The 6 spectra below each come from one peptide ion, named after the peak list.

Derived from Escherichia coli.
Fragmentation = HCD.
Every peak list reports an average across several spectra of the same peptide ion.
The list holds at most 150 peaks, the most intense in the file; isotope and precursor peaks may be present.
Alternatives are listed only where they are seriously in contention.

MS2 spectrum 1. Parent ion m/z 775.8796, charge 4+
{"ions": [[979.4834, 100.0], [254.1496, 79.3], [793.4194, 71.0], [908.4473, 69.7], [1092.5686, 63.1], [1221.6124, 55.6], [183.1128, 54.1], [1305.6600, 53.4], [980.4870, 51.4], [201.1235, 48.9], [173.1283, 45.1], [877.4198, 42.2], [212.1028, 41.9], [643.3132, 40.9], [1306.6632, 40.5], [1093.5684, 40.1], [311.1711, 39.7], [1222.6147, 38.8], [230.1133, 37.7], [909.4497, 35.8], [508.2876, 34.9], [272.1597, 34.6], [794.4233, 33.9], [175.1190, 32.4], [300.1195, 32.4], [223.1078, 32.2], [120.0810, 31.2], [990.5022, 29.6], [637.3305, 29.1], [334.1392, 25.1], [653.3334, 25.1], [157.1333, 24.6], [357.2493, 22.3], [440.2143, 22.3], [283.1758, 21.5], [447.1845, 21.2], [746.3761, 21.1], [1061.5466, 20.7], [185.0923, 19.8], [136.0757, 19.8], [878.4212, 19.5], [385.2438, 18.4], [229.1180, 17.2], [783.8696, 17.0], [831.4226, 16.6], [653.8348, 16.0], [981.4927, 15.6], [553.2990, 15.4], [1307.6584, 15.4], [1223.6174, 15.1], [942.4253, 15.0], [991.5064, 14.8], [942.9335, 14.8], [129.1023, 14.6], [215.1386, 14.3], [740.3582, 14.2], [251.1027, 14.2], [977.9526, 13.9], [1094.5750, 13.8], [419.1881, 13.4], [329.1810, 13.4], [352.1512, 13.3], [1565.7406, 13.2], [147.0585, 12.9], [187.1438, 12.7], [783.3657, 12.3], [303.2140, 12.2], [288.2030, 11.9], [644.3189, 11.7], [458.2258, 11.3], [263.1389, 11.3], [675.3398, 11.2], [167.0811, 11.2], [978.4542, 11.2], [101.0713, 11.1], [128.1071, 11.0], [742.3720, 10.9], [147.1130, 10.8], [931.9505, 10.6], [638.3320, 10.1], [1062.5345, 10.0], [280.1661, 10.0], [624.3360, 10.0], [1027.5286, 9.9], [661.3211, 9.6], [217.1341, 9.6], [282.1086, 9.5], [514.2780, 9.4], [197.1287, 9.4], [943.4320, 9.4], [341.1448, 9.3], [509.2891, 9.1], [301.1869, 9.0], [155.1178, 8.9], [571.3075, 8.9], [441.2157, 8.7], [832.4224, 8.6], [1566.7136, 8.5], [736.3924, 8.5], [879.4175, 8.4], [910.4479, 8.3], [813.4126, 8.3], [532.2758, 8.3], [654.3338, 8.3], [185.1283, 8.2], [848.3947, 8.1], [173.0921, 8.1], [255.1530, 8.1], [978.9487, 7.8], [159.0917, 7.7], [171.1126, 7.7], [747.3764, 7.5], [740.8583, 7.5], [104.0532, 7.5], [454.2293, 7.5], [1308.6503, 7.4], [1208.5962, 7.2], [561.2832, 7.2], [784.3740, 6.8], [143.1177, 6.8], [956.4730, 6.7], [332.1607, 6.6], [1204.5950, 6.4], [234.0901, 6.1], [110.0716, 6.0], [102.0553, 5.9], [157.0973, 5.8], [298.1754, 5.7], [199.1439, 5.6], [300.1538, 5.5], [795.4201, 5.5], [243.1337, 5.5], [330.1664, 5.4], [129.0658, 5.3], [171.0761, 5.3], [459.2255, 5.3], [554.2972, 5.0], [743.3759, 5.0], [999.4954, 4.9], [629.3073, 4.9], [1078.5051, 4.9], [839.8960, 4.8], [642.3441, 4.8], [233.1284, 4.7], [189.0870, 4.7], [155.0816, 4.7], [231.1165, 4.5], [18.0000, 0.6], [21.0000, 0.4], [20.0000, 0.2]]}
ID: VTAIPSDFIT[Oxidation]VASTESC[Carbamidomethyl]PFAIMANEEKR
Probability: 99%
Mods: oxidation on T10 and carbamidomethylation on C17 | Species: Escherichia coli
Peak identities: [(102.0553, "E immonium"), (104.0532, "M immonium"), (120.0810, "F immonium"), (173.1283, "a2"), (175.1190, "y1"), (183.1128, "b2-H2O"), (201.1235, "b2"), (254.1496, "b3-H2O"), (255.1530, "b3-H2O M+1"), (272.1597, "b3"), (280.1661, "int(IPS-H2O)"), (282.1086, "int(PSD-H2O)"), (298.1754, "int(IPS)"), (300.1195, "int(PSD)"), (303.2140, "y2"), (357.2493, "a4"), (385.2438, "b4"), (447.1845, "int(PSDF)"), (653.3334, "y11++"), (653.8348, "y11++ M+1"), (654.3338, "y11++ M+2"), (675.3398, "y5"), (746.3761, "y6"), (747.3764, "y6 M+1"), (813.4126, "b8-H2O"), (831.4226, "b8"), (832.4224, "b8 M+1"), (877.4198, "y7"), (878.4212, "y7 M+1"), (879.4175, "y7 M+2"), (990.5022, "y8"), (991.5064, "y8 M+1"), (1061.5466, "b10"), (1062.5345, "b10 M+1"), (1208.5962, "y10"), (1305.6600, "y11"), (1306.6632, "y11 M+1"), (1307.6584, "y11 M+2"), (1308.6503, "y11 M+3")]

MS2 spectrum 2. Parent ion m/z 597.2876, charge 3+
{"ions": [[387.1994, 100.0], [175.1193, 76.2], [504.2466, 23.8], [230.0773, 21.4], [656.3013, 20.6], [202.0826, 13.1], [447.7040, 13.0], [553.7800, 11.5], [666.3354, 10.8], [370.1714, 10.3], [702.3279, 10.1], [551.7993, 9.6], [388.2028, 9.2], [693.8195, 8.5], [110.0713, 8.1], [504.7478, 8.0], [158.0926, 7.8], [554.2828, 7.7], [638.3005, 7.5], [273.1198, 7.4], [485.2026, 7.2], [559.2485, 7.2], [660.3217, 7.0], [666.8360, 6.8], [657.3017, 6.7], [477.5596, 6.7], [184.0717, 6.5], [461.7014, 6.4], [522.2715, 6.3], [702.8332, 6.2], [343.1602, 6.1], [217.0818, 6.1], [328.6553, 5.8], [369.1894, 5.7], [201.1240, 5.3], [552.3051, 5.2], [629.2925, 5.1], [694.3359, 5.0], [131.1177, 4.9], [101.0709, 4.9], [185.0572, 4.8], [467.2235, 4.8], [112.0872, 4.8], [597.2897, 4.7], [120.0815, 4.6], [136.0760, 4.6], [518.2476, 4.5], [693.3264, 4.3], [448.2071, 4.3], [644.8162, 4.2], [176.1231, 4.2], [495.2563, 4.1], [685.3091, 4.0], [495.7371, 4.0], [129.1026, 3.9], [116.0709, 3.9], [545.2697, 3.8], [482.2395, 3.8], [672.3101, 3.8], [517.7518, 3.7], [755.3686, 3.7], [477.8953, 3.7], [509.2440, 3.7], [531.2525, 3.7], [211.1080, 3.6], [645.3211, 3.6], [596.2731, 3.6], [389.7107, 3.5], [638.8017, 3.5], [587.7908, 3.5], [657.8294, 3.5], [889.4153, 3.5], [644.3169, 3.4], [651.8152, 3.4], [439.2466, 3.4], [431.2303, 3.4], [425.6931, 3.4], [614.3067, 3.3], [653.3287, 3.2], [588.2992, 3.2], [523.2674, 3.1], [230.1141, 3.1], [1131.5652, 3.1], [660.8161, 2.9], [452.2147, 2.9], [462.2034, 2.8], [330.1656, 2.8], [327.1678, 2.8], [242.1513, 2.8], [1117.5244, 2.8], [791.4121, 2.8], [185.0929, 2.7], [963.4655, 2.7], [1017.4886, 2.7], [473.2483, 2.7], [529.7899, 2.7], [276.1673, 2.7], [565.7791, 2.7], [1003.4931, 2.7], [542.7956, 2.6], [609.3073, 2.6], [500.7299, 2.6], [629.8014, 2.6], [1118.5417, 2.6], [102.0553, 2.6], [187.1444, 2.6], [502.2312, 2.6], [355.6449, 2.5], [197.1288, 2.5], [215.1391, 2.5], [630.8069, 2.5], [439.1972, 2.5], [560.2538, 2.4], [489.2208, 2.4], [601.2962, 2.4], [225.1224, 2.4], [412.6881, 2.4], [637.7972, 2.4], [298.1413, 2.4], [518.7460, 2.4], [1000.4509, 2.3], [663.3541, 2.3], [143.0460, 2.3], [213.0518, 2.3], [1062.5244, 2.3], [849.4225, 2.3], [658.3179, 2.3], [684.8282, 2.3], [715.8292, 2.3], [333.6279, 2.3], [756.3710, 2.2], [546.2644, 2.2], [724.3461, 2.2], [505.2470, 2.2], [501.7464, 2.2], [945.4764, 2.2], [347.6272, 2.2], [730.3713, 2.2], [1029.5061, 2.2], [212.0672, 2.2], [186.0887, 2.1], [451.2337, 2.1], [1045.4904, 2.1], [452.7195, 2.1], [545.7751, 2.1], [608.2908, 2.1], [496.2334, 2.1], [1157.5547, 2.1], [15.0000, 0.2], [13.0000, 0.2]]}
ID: NDLQGATLAIVPGDPDR with a potassium ion in place of a proton (+37.956 Da); the site is not settled
Probability: 90%
Species: Escherichia coli
Peak identities: [(101.0709, "Q immonium"), (112.0872, "R-NH3 immonium"), (158.0926, "y1-NH3"), (175.1193, "y1"), (176.1231, "y1 M+1"), (186.0887, "int(QG)"), (187.1444, "int(TL-CO)"), (197.1288, "int(VP)"), (215.1391, "int(TL)"), (230.1141, "int(GAT)"), (242.1513, "int(LQ)"), (273.1198, "y2-NH3"), (328.6553, "y6++"), (369.1894, "y3-H2O"), (370.1714, "y3-NH3"), (387.1994, "y3"), (388.2028, "y3 M+1"), (485.2026, "y4-NH3"), (502.2312, "y4"), (559.2485, "y5"), (560.2538, "y5 M+1"), (597.2897, "precursor+++"), (656.3013, "y6"), (657.3017, "y6 M+1"), (755.3686, "y7"), (756.3710, "y7 M+1"), (1117.5244, "b11-NH3"), (1118.5417, "b11-NH3 M+1")]

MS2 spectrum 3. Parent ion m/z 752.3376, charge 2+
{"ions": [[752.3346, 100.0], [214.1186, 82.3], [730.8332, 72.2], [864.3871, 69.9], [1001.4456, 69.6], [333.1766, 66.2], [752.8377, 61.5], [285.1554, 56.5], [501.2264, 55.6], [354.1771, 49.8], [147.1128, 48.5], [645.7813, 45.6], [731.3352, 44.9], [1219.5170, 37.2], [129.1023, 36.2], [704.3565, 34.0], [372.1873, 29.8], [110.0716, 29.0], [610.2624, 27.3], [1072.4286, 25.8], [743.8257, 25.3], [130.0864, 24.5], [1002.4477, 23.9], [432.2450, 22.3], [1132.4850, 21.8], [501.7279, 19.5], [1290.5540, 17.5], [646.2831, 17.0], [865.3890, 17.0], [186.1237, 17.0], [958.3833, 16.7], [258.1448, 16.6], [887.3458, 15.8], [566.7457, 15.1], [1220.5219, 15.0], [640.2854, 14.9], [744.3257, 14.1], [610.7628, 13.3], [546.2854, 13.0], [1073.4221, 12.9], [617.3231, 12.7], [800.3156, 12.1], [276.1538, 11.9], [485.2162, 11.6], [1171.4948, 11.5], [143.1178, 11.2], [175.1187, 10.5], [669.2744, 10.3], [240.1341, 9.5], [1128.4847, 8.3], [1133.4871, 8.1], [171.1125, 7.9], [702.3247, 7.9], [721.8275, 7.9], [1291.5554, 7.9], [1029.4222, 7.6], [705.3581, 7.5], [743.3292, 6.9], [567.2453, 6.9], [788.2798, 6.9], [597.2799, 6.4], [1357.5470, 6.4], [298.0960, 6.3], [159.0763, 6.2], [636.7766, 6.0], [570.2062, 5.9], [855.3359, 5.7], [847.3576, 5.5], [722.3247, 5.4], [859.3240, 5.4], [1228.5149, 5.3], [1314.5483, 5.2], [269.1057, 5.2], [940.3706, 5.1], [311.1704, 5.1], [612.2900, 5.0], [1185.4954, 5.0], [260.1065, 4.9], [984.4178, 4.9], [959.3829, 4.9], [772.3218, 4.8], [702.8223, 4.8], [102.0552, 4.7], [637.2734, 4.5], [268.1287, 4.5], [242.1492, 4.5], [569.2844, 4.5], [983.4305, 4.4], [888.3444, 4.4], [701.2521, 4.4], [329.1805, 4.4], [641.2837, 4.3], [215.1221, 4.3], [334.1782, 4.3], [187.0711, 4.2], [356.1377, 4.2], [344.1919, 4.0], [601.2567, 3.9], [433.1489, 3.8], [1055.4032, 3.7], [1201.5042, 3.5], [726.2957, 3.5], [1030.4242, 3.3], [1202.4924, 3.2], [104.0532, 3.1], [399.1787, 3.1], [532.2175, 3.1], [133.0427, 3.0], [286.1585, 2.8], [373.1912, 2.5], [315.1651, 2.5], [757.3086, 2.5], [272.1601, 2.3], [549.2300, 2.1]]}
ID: [Carbamyl]-GIASMHC[Carbamidomethyl]SANVGEK
Probability: 99%
Mods: carbamylation on the N-terminus and carbamidomethylation on C7 | Species: Escherichia coli
Peak identities: [(102.0552, "E immonium"), (104.0532, "M immonium"), (110.0716, "H immonium"), (129.1023, "y1-H2O"), (130.0864, "y1-NH3"), (133.0427, "C(cam) immonium"), (147.1128, "y1"), (159.0763, "int(AS)"), (186.1237, "a2"), (187.0711, "int(GE)"), (214.1186, "b2"), (215.1221, "b2 M+1"), (258.1448, "y2-H2O"), (269.1057, "int(MH)"), (272.1601, "int(IAS)"), (276.1538, "y2"), (285.1554, "b3"), (286.1585, "b3 M+1"), (298.0960, "int(HC[Carbamidomethyl])"), (315.1651, "y3-H2O"), (333.1766, "y3"), (334.1782, "y3 M+1"), (344.1919, "a4"), (354.1771, "b4-H2O"), (356.1377, "int(SMH)"), (372.1873, "b4"), (373.1912, "b4 M+1"), (432.2450, "y4"), (433.1489, "int(C[Carbamidomethyl]SAN)"), (485.2162, "b5-H2O"), (501.2264, "y9++"), (501.7279, "y9++ M+1"), (546.2854, "y5"), (566.7457, "y10++"), (567.2453, "y10++ M+1"), (601.2567, "y11-H2O++"), (610.2624, "y11++"), (610.7628, "y11++ M+1"), (612.2900, "a6"), (617.3231, "y6"), (636.7766, "y12-H2O++"), (637.2734, "y12-H2O++ M+1"), (640.2854, "b6"), (641.2837, "b6 M+1"), (645.7813, "y12++"), (646.2831, "y12++ M+1"), (702.3247, "y13++"), (702.8223, "y13++ M+1"), (704.3565, "y7"), (705.3581, "y7 M+1"), (743.3292, "precursor-H2O++"), (743.8257, "precursor-NH3++"), (744.3257, "precursor-NH3++ M+1"), (752.3346, "precursor++"), (752.8377, "precursor++ M+1"), (772.3218, "a7"), (800.3156, "b7"), (847.3576, "y8-NH3"), (864.3871, "y8"), (865.3890, "y8 M+1"), (887.3458, "b8"), (888.3444, "b8 M+1"), (940.3706, "b9-H2O"), (958.3833, "b9"), (959.3829, "b9 M+1"), (983.4305, "y9-H2O"), (984.4178, "y9-NH3"), (1001.4456, "y9"), (1002.4477, "y9 M+1"), (1055.4032, "b10-NH3"), (1072.4286, "b10"), (1073.4221, "b10 M+1"), (1132.4850, "y10"), (1133.4871, "y10 M+1"), (1171.4948, "b11"), (1201.5042, "y11-H2O"), (1202.4924, "y11-NH3"), (1219.5170, "y11"), (1220.5219, "y11 M+1"), (1228.5149, "b12"), (1290.5540, "y12"), (1291.5554, "y12 M+1")]

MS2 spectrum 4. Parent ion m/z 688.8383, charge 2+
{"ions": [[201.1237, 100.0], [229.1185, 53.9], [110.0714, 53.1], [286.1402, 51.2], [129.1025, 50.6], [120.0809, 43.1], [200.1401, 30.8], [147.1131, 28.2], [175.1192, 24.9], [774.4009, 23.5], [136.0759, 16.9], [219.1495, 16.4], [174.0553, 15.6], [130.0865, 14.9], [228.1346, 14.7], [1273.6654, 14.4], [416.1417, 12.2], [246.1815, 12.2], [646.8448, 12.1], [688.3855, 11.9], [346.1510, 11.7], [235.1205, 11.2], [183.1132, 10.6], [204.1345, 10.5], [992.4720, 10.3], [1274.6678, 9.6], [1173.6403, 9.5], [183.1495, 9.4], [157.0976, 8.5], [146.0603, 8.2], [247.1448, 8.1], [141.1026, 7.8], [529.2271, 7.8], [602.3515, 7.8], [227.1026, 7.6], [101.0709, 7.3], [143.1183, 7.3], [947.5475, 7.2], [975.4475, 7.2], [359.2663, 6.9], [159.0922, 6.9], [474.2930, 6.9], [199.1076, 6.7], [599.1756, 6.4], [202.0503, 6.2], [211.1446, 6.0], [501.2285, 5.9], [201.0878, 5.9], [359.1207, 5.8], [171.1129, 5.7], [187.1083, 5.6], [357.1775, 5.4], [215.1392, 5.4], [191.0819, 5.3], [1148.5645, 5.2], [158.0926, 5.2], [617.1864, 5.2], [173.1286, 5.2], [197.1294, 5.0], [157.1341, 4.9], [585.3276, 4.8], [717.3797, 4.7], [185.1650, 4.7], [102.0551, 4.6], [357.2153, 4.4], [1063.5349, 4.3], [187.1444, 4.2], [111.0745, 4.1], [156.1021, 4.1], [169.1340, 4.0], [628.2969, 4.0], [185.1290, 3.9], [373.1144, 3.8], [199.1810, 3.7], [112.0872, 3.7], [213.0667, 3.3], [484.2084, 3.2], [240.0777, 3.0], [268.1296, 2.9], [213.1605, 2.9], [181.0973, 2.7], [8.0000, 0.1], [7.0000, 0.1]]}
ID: DLGVW[Dioxidation]GDQDLVK
Probability: 99%
Mods: dioxidation on W5 | Species: Escherichia coli
Peak identities: [(101.0709, "Q immonium"), (129.1025, "y1-H2O"), (130.0865, "y1-NH3"), (147.1131, "y1"), (159.0922, "W immonium"), (201.1237, "a2"), (229.1185, "b2"), (246.1815, "y2"), (268.1296, "b3-H2O"), (286.1402, "b3"), (357.1775, "int(QDL)"), (359.1207, "int(DQD)"), (359.2663, "y3"), (416.1417, "int(GDQD)"), (474.2930, "y4"), (585.3276, "y5-NH3"), (602.3515, "y5"), (717.3797, "y6"), (774.4009, "y7"), (975.4475, "y8-NH3"), (992.4720, "y8"), (1148.5645, "y10")]

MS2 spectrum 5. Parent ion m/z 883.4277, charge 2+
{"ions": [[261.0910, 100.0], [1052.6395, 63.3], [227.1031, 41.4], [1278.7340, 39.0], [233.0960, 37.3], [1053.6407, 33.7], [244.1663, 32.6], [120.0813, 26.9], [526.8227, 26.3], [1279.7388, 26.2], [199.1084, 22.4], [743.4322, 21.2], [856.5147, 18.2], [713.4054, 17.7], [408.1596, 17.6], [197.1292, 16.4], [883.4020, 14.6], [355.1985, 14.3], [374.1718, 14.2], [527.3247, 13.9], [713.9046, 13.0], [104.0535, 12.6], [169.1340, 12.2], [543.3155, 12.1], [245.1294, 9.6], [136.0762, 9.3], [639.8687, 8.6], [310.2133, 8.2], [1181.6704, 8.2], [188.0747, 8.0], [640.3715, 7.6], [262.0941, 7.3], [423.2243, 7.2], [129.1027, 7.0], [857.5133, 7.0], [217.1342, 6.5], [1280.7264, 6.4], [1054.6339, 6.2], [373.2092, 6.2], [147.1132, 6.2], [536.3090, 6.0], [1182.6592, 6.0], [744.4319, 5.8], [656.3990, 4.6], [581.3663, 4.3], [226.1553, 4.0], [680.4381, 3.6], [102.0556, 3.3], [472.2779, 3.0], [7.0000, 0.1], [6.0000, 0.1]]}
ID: MEFPE[Phospho]PVISIAVEPK
Probability: 99%
Mods: phosphorylation on E5 | Species: Escherichia coli
Peak identities: [(102.0556, "E immonium"), (104.0535, "M immonium"), (120.0813, "F immonium"), (129.1027, "y1-H2O"), (147.1132, "y1"), (169.1340, "int(PV-CO)"), (197.1292, "int(PV)"), (199.1084, "int(EP-CO)"), (217.1342, "int(FP-CO)"), (226.1553, "y2-H2O"), (227.1031, "int(EP)"), (233.0960, "a2"), (244.1663, "y2"), (245.1294, "int(FP)"), (261.0910, "b2"), (262.0941, "b2 M+1"), (310.2133, "int(PVI)"), (355.1985, "y3-H2O"), (373.2092, "y3"), (374.1718, "int(EFP)"), (408.1596, "b3"), (472.2779, "y4"), (526.8227, "y10++"), (527.3247, "y10++ M+1"), (543.3155, "y5"), (581.3663, "int(PVISIA)"), (656.3990, "y6"), (743.4322, "y7"), (744.4319, "y7 M+1"), (856.5147, "y8"), (857.5133, "y8 M+1"), (1052.6395, "y10"), (1053.6407, "y10 M+1"), (1054.6339, "y10 M+2")]

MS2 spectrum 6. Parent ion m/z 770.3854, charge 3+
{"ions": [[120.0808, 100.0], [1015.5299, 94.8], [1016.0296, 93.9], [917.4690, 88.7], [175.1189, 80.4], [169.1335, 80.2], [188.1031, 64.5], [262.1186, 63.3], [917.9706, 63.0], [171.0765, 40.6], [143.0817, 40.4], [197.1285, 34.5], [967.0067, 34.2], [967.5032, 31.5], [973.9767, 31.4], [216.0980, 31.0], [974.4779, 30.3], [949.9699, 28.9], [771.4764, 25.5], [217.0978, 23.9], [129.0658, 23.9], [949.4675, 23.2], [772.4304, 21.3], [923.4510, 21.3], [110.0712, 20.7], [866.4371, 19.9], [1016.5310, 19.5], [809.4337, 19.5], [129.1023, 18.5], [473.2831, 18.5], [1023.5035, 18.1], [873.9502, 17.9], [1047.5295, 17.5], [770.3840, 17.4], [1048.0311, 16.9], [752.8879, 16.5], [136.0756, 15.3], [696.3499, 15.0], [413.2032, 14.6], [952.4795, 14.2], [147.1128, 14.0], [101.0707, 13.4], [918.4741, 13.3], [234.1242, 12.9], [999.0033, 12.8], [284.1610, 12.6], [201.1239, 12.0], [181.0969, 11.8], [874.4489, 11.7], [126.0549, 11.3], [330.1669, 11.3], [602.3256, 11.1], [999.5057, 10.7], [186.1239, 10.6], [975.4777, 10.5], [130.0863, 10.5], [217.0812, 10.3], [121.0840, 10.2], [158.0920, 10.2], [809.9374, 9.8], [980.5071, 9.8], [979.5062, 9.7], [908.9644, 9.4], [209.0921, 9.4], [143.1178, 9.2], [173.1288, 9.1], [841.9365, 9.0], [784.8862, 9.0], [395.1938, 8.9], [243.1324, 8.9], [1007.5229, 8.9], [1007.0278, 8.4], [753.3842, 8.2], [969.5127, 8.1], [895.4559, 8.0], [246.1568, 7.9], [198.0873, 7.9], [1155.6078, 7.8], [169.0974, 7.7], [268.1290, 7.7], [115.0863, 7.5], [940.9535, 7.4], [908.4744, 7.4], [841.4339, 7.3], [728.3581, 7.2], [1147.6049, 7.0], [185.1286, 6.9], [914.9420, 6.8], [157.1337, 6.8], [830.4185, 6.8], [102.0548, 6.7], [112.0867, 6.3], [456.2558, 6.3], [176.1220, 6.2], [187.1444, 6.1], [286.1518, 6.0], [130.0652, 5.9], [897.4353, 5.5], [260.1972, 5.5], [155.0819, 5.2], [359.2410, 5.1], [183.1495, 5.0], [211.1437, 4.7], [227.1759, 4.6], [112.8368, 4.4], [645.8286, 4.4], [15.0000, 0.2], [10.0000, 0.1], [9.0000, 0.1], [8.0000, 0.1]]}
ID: NTPVSELITLGENM[Oxidation]GLENLAR, carrying a sodium ion in place of a proton (+21.982 Da) at an undetermined site
Probability: 99%
Species: Escherichia coli
Peak identities: [(102.0548, "E immonium"), (112.0867, "R-NH3 immonium"), (158.0920, "y1-NH3"), (175.1189, "y1"), (176.1220, "y1 M+1"), (188.1031, "a2"), (198.0873, "b2-H2O"), (216.0980, "b2"), (246.1568, "y2"), (284.1610, "int(PVS)"), (359.2410, "y3"), (395.1938, "b4-NH3"), (456.2558, "y4-NH3"), (473.2831, "y4"), (602.3256, "y5"), (770.3840, "precursor+++"), (772.4304, "y7"), (897.4353, "y16-NH3++"), (917.4690, "y17-CH4SO++"), (917.9706, "y17-CH4SO++ M+1"), (918.4741, "y17-CH4SO++ M+2"), (940.9535, "y17-NH3++"), (949.4675, "y17++"), (949.9699, "y17++ M+1"), (967.0067, "y18-CH4SO++"), (967.5032, "y18-CH4SO++ M+1"), (969.5127, "y9-CH4SO"), (999.0033, "y18++"), (999.5057, "y18++ M+1"), (1015.5299, "y19-CH4SO++"), (1016.0296, "y19-CH4SO++ M+1"), (1016.5310, "y19-CH4SO++ M+2"), (1047.5295, "y19++"), (1048.0311, "y19++ M+1"), (1147.6049, "b11")]